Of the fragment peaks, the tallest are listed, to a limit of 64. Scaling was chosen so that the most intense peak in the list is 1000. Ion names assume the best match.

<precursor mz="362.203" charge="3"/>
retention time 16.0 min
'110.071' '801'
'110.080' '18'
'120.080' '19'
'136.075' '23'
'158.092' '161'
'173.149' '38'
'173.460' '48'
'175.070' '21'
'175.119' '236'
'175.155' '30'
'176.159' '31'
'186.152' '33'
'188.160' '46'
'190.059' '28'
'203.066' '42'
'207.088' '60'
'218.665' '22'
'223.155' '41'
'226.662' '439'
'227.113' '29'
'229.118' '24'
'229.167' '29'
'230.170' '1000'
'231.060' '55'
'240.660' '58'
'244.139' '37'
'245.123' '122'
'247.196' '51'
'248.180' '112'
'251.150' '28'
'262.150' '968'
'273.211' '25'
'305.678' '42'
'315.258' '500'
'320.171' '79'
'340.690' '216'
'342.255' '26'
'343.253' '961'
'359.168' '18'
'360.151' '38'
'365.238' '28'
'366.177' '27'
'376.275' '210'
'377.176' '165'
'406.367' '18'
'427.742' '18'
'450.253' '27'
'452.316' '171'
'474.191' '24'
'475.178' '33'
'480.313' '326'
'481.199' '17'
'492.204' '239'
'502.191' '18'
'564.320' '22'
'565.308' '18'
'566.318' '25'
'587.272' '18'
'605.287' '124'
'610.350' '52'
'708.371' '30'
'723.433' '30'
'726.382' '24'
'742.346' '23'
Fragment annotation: 175.119: y1, 262.150: y2, 377.176: y3, 492.204: y4, 605.287: y5, 742.346: y6, 343.253: b1, 480.313: b2, 240.660: b2^2, 158.092: y1-17, 244.139: y2-18, 245.123: y2-17, 359.168: y3-18, 360.151: y3-17, 474.191: y4-18, 475.178: y4-17, 587.272: y5-18, 315.258: a1, 452.316: a2, 175.070: internal-DS-28, 203.066: internal-DS, 223.155: internal-HL-28, 229.118: internal-LD, 231.060: internal-DD, 251.150: internal-HL, 366.177: internal-HLD, 481.199: internal-HLDD, 110.071: imm(H), 230.170: intact tag
Sequences that fit:
#1 [TMT6plex]-LHLDDSR, confident
Formula: C43[13C]4H78N13[15N]O15; Intensity explained: 76%; Backbone bonds with an ion: 6 of 6; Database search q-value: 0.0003; Residues whose order the peaks leave open: none

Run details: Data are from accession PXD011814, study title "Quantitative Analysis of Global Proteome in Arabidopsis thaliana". The biological material was derived from Arabidopsis thaliana. Liquid nitrogen grinding, urea lysis, TCA precipitation, trypsin digestion, TMT 6-plex labelling, high pH RP-HPLC into 18 fractions, nanoLC-MS/MS on Q Exactive with EASY-nLC 1000. Sample details: material: seedling. Protein digestion was performed with trypsin. Spectra were recorded on Q Exactive using HCD fragmentation.